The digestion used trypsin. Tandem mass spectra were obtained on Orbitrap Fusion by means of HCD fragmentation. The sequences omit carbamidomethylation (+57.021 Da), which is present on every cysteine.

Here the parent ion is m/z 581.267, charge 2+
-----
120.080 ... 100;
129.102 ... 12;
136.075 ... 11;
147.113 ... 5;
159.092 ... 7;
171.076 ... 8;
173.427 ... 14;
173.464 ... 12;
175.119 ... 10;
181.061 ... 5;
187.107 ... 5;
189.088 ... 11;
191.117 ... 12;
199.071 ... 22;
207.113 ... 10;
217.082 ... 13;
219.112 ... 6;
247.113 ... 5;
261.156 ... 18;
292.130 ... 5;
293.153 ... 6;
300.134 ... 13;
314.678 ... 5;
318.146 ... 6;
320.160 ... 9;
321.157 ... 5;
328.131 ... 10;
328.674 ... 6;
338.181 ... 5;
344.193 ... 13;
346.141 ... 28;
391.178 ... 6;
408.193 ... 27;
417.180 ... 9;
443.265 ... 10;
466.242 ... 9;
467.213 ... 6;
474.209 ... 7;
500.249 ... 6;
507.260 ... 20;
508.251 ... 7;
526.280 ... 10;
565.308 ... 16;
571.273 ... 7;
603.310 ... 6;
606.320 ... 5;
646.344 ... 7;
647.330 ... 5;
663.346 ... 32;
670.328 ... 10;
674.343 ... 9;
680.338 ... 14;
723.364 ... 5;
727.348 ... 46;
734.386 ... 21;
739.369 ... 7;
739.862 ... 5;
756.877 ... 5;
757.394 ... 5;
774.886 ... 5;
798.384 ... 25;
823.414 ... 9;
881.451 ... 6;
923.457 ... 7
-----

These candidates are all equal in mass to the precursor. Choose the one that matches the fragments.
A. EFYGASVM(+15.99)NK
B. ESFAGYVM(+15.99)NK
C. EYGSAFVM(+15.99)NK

It's B: ESFAGYVM(+15.99)NK. Matched b and y ions by option: 4 for A, 8 for B and 4 for C.

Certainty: 0.99
Assignments:
* 120.080 = F immonium
* 129.102 = y1-H2O
* 136.075 = Y immonium
* 147.113 = y1
* 189.088 = a2
* 191.117 = int(FA-CO)
* 199.071 = b2-H2O
* 217.082 = b2
* 219.112 = int(FA)
* 247.113 = int(VM(+15.99))
* 261.156 = y2
* 292.130 = int(AGY)
* 320.160 = int(GYV)
* 344.193 = y3-CH4SO
* 346.141 = b3-H2O
* 391.178 = y7-NH3^2+
* 408.193 = y3
* 417.180 = b4-H2O
* 443.265 = y4-CH4SO
* 507.260 = y4
* 663.346 = y6-CH4SO
* 670.328 = y5
* 727.348 = y6
* 734.386 = y7-CH4SO
* 798.384 = y7
* 881.451 = y8-CH4SO